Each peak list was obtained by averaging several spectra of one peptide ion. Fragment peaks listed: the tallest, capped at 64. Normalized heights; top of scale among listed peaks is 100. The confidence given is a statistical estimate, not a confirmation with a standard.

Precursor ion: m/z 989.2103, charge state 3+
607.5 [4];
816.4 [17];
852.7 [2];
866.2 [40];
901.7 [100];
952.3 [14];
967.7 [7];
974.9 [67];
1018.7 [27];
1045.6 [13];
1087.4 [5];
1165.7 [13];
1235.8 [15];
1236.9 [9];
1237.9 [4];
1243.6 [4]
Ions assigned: y3 607.5, b12++ 816.4, b13++ 866.2, b14++ 901.7, b15++ 974.9, y9 1235.8, y9 isotope 1236.9
First choice: [iTRAQ8plex]-TLTSVHEAMLEDVAFPAEIVGK[iTRAQ8plex]
Match confidence: 0.60
Close rivals: none of these (prob. 0.40)

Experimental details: Source organism: Arabidopsis thaliana. Fragmentation type: CID. The fragment scans are low resolution (about ±0.5 m/z).